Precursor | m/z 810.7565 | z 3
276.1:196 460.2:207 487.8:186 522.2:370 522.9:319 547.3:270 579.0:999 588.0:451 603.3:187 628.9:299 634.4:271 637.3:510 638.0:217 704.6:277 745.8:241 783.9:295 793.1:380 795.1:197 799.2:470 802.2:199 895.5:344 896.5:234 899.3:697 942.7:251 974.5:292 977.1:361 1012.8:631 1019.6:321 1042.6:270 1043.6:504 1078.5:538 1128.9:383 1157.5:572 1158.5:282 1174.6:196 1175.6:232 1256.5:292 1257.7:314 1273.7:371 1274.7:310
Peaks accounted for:
- 276.1: y2
- 460.2: y4
- 547.3: y5
- 634.4: y6
- 895.5: y8
- 1042.6: y9
- 522.2: y9++
- 1157.5: y10
- 1256.5: y11
- 793.1: y14++
- 974.5: b6
- 487.8: b6++
- 1174.6: b8
- 588.0: b8++
- 1273.7: b9
- 637.3: b9++
- 899.3: b13++
- 942.7: b14++
- 1078.5: b17++
- 1128.9: b18++
- 1043.6: b7-H2O
- 977.1: b15-H2O++
- 1012.8: b16-H2O++
- 896.5: y8 isotope
- 1158.5: y10 isotope
- 1274.7: b9 isotope
Best hit: [+229.1629]-IFNQLESIVDFNM[+15.9949]SSALTR - 0.99
Modified residues: a TMT 6/10/11-plex tag on the N-terminus and oxidation on M13; Chemical formula: C104[13C]4H173N26[15N]O34S; Calculated monoisotopic mass: 2429.2464 Da; Precursor error: +0.5 ppm; Matched intensity: 67%; Bond coverage: 11 of 18; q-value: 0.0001; From protein: Zinc finger FYVE domain-containing protein 16 (ZFYVE16, Q7Z3T8); Residues: 232-250; Species: Homo sapiens; Measured neutral mass: 2429.248 Da; Order not fixed by the main ion series: I1-L5, S7-I8, N12-M13, A16-L17

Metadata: Sample: Homo sapiens. The digestion used trypsin. The fragmentation method was CID, and the measurements were made on Orbitrap Fusion Lumos. Fragment m/z values are accurate only to about 0.5.